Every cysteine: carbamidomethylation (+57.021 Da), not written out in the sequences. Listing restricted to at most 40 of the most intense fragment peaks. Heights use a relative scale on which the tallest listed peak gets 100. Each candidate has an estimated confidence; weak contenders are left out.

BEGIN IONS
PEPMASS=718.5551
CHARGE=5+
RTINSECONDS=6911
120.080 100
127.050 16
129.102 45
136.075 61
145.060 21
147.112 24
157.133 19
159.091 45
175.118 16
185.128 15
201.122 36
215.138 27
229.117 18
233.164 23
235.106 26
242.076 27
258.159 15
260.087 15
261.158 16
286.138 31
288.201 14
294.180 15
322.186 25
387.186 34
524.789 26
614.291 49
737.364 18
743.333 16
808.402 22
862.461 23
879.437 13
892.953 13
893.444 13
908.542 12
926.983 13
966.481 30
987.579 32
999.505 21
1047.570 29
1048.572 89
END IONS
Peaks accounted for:
y_1: 175.118
y_2: 322.186
y_4: 614.291
y_5: 743.333
y_15^2+: 966.481
y_25^3+: 999.505
b_2: 145.060
b_3: 260.087
b_2-18: 127.050
b_3-18: 242.076
int. TV: 201.122
int. LT: 215.138
int. VE: 229.117
Imm-F: 120.080
Imm-Y: 136.075
Imm-W: 159.091
Possible sequences:
  GSDFWVEAGHTKQLTFTVERLVENTEYEFR (confidence 90%)
Chemical formula: C162H238N42O51
Calculated mass: 3587.7321 Da
Precursor mass error: +2.0 ppm
Share of listed intensity explained: 47%
Bond coverage: 8 of 29
Taxon: Mus musculus

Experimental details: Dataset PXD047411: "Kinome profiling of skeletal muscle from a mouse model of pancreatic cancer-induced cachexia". Organism: Mus musculus. Recorded for this sample: strain: C57BL/6J; material: quadriceps muscle; extract: multiplexed kinase inhibitor bead enrichment. Peptides were produced with trypsin as the protease. Instrument = Q Exactive HF; fragmentation = HCD.